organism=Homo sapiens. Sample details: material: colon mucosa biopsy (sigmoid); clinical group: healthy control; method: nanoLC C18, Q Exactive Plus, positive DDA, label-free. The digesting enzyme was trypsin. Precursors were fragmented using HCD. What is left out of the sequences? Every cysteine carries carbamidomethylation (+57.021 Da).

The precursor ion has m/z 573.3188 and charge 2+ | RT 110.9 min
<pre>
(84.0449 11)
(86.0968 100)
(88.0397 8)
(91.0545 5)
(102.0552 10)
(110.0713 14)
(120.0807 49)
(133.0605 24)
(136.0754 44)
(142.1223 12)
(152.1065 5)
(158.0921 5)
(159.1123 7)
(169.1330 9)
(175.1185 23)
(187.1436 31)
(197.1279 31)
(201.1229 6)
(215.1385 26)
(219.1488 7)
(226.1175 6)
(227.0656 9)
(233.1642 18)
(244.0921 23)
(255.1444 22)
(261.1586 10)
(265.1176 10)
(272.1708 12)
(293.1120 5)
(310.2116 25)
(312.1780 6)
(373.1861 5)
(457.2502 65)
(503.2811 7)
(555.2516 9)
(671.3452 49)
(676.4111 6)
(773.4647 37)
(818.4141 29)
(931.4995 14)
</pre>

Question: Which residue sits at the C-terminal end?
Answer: Arginine, R.

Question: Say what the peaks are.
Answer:
* 175.1185 = y1
* 272.1708 = y2
* 457.2502 = y4
* 671.3452 = y6
* 818.4141 = y7
* 931.4995 = y8
* 215.1385 = b2
* 158.0921 = y1-NH3
* 255.1444 = y2-NH3
* 555.2516 = y5-NH3
* 197.1279 = b2-H2O
* 310.2116 = b3-H2O
* 187.1436 = a2
* 226.1175 = QP internal
* 233.1642 = LF-CO internal
* 261.1586 = LF internal
* 84.0449 = imm. Q-NH3
* 86.0968 = imm. L/I
* 120.0807 = imm. F

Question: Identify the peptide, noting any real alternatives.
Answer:
- LTLFVN[+0.9840]GQPR - 99%

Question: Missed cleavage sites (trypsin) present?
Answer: Missed cleavages: none.

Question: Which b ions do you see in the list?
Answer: b2.